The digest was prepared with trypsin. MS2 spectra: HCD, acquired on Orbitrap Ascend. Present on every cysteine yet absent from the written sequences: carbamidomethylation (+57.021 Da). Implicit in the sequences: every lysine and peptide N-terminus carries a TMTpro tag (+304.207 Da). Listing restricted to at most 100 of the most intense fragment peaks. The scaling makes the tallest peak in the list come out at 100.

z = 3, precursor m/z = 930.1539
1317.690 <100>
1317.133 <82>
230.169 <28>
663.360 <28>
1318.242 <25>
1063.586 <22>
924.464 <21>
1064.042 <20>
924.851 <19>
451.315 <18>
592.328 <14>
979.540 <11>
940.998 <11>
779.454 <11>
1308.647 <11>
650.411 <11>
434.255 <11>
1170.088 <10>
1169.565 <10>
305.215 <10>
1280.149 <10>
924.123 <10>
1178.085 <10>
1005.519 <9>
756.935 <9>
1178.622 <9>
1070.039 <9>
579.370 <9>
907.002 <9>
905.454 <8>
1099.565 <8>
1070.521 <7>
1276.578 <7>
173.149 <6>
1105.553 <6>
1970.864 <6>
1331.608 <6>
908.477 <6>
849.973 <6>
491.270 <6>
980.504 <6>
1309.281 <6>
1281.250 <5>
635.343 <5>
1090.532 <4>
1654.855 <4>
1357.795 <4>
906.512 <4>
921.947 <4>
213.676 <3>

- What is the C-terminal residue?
  K, that is, lysine.

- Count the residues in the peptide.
  Its length is 18 residues.

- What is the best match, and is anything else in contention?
  EGTAPSENGETKAEEAQK
Assignment confidence: 99%
Close rivals: none found

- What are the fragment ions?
  b4 = 663.360, y14(2+) = 1063.586, y1 = 451.315, b3 = 592.328, y6 = 979.540, b13(2+) = 940.998, y4 = 779.454, y3 = 650.411, b1 = 434.255, b17(2+) = 1169.565, intact tag = 305.215, b14(2+) = 1005.519, y8(2+) = 756.935, b15(2+) = 1070.039, y2 = 579.370, y11(2+) = 907.002, b10 = 1276.578, b16(2+) = 1105.553, y10(2+) = 849.973, b2 = 491.270, b8 = 1090.532

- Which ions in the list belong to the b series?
  b1, b2, b3, b4, b8, b10, b13, b14, b15, b16 and b17.

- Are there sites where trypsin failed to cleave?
  Cleavage did not occur after K12; the total is 1.

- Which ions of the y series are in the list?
  y1, y2, y3, y4, y6, y8, y10, y11 and y14.

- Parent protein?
  High mobility group nucleosome-binding domain-containing protein 3 (HMGN3, Q15651, Homo sapiens), residues 73 to 90.